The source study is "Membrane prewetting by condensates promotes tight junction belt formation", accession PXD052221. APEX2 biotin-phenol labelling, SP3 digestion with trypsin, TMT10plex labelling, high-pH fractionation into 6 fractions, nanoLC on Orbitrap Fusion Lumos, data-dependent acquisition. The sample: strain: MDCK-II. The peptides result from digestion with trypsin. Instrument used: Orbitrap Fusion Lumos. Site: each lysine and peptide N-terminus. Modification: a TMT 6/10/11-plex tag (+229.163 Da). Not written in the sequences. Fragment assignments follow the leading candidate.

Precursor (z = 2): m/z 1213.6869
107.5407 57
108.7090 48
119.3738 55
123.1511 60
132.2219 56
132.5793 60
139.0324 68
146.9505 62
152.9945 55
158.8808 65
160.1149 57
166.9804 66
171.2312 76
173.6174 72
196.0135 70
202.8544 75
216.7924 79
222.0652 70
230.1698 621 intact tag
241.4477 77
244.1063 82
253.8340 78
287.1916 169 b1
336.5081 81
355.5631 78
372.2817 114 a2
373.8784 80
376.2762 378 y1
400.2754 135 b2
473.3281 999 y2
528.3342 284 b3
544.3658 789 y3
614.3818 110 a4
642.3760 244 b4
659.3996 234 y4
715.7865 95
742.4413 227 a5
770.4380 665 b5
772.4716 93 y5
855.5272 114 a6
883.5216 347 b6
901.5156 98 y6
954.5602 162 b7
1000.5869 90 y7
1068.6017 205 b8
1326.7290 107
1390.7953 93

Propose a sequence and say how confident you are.
GLQNQIANSGLTVELDAPK
Estimated probability: 0.99
Alternative assignments: none close

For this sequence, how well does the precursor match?
The theoretical m/z is 1213.6864, which gives an error of +0.4 ppm.

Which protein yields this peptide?
IF rod domain-containing protein (A0A8C0TP15), residues 253 to 271 (shared; other genes: 1).

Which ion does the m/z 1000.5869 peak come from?
m/z 1000.5869 is due to y7, that is, the last 7 residues (VELDAPK), charge 1+.